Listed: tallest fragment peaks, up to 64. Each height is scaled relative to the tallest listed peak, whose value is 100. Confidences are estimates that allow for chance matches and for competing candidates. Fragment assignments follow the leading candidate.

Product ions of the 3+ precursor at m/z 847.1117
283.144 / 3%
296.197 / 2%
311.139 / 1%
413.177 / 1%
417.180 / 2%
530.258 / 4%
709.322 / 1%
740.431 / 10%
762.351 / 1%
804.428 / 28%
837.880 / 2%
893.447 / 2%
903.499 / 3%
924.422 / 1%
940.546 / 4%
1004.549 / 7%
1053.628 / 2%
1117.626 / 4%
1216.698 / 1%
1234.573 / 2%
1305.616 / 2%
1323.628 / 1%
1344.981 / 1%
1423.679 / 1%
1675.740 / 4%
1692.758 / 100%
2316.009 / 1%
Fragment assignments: a2 (283.144), b2 (311.139), int PM(ox)TA (417.180), b6 (709.322), y8-CH4SO (740.431), b7-H2O (762.351), y8 (804.428), b8 (893.447), y9 (903.499), y10-CH4SO (940.546), y10 (1004.549), y11-CH4SO (1053.628), y11 (1117.626), y12 (1216.698), b13-H2O (1234.573), b14-H2O (1305.616), b14 (1323.628)
Top candidate: FYN(deam)SPVALGSGASAVLTVPM(ox)TALGAK
Match confidence: leaning, 80%
Other possibilities: FYN(deam)SPVALGSGASAVLTVP(ox)MTALGAK [doubtful, 5%]
Protein match: Ammonia-monooxygenase subunit A (amoA, F4N9Y5)
Species: Nitrososphaera viennensis

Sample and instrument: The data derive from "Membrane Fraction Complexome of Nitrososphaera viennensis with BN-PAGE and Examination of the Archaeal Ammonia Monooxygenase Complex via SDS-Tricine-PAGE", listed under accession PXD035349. Sampled organism(s): Nitrososphaera viennensis EN76. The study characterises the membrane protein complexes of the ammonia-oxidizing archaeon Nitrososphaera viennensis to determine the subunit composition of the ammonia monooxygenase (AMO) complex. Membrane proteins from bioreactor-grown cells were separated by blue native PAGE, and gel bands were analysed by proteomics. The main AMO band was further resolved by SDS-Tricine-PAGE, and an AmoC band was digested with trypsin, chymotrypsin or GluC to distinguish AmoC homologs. Experimental condition: strain: EN76; material: membrane fraction; medium: freshwater medium with ammonium chloride and pyruvate; setting: continuous bioreactor culture; extract: n-dodecyl-beta-D-maltoside solubilised membrane proteins, gel bands. The peptides come from proteins digested with trypsin. Spectrometer: Q Exactive HF. The software merged each recognised isotope cluster into one peak at charge 1.